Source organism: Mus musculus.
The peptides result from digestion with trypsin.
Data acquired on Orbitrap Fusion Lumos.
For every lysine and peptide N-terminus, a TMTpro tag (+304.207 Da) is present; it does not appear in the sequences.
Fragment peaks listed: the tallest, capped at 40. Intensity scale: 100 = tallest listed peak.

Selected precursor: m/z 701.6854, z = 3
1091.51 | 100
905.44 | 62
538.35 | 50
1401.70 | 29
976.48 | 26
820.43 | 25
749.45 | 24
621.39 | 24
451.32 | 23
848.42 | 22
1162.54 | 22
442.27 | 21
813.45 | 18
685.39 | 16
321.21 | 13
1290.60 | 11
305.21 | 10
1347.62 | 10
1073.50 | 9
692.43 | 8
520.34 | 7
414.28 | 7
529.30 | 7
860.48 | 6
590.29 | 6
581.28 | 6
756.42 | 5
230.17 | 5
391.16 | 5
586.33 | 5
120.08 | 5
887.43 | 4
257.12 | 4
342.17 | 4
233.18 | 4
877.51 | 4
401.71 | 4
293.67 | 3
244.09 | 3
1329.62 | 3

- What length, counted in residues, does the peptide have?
  The peptide has 15 residues.

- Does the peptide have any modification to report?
  Yes - oxidation on M13.

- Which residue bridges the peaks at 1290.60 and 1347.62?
  Observed difference: 57.02. Matching residue: glycine (G). Residue mass: 57.02.

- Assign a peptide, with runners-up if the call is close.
  HSGDFGADAQGAM(ox)SK [very strong]

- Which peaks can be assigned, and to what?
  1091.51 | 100 [b8]
905.44 | 62 [b6]
538.35 | 50 [y2]
1401.70 | 29 [unknown]
976.48 | 26 [b7]
820.43 | 25 [a5]
749.45 | 24 [y5-CH4SO]
621.39 | 24 [y3-CH4SO]
451.32 | 23 [y1]
848.42 | 22 [b5]
1162.54 | 22 [b9]
442.27 | 21 [b1]
813.45 | 18 [y5]
685.39 | 16 [y3]
321.21 | 13 [unknown]
1290.60 | 11 [b10]
305.21 | 10 [intact tag]
1347.62 | 10 [b11]
1073.50 | 9 [b8-H2O]
692.43 | 8 [y4-CH4SO]
520.34 | 7 [y2-H2O]
414.28 | 7 [a1]
529.30 | 7 [b2]
860.48 | 6 [unknown]
590.29 | 6 [unknown]
581.28 | 6 [unknown]
756.42 | 5 [y4]
230.17 | 5 [unknown]
391.16 | 5 [internal DFGA]
586.33 | 5 [b3]
120.08 | 5 [imm F]
887.43 | 4 [b6-H2O]
257.12 | 4 [internal AQG]
342.17 | 4 [b4-H2O++]
233.18 | 4 [unknown]
877.51 | 4 [y6-CH4SO]
401.71 | 4 [unknown]
293.67 | 3 [b3++]
244.09 | 3 [internal GAD]
1329.62 | 3 [b11-H2O]

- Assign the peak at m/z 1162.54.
  m/z: 1162.54 | Ion: b9 | Description: the first 9 residues (HSGDFGADA), charge 1+

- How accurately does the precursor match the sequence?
  Calculated m/z 701.6855 implies an error of -0.2 ppm.

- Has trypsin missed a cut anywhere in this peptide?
  Zero.